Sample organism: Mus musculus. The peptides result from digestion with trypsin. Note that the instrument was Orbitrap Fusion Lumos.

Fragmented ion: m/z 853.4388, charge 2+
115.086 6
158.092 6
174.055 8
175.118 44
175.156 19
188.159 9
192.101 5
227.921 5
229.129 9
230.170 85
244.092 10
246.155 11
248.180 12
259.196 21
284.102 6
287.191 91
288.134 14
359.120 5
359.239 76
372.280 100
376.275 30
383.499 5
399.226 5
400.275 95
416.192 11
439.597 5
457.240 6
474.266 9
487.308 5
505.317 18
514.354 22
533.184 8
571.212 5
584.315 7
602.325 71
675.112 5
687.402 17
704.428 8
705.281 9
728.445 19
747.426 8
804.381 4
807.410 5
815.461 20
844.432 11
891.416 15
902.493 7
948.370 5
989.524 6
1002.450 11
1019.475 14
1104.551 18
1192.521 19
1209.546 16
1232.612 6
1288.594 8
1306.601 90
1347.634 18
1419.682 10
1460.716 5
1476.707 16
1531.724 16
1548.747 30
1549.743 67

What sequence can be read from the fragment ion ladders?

Neutral mass 1704.863 Da (precursor m/z 853.4388, 2+).

The y ions, taken from the C-terminus, build up from water plus a proton (19.018):
y1 175.118: +156.100 = R
y2 246.155: +71.037 = A
y3 359.239: +113.084 = L/I
y4 474.266: +115.027 = D
y5 602.325: +128.059 = Q
y7 804.381: +202.056 = a gap that fits D + S (order open)
y8 891.416: +87.035 = S
y9 1019.475: +128.059 = Q
y10 1209.546: +190.071 = W(+3.99)
y11 1306.601: +97.055 = P
y12 1419.682: +113.081 = L/I
From the last y ion to the whole peptide (MH+): 286.19 = G with the terminal +229.16

Take a proton (1.007) as the start and read the b series from the N-terminus:
b1 287.191: +286.184 = G with the terminal +229.16
b2 400.275: +113.084 = L/I
b4 687.402: +287.127 = a gap that fits M + R, or T + W (order open)
b5 815.461: +128.059 = Q
b6 902.493: +87.032 = S
b7 989.524: +87.031 = S
b8 1104.551: +115.027 = D
b9 1232.612: +128.061 = Q
b10 1347.634: +115.022 = D
b11 1460.716: +113.082 = L/I
The whole peptide (MH+ - H2O) lies 227.14 above the last b ion, matching a gap that fits A + R, or L/I + N, or Q + V (order open)

The matching sequence is [TMT6plex]-GLPW[Trp->Kynurenin]QSSDQDIAR, which has a calculated mass of 1704.863 Da. Telling L from I takes more than these masses.

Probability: 90%
Ions assigned: 372.280 a2 | 400.275 b2 | 287.191 b1 | 1306.601 y11 | 230.170 cleaved tag | 359.239 y3 | 602.325 y5 | 175.118 y1 | 259.196 a1 | 815.461 b5 | 1192.521 y10-NH3 | 1347.634 b10 | 1104.551 b8 | 687.402 b4 | 1209.546 y10 | 891.416 y8 | 288.134 int PW[Trp->Kynurenin] | 1019.475 y9 | 1002.450 y9-NH3 | 416.192 int PW[Trp->Kynurenin]Q | 246.155 y2 | 844.432 parent-H2O++ | 244.092 int DQ | 1419.682 y12 | 229.129 y2-NH3 | 705.281 int PW[Trp->Kynurenin]QSSD | 474.266 y4 | 1288.594 y11-H2O | 584.315 y5-H2O | 902.493 b6 | 1232.612 b9 | 158.092 y1-NH3 | 457.240 y4-NH3 | 989.524 b7 | 359.120 int DQD | 1460.716 b11 | 804.381 y7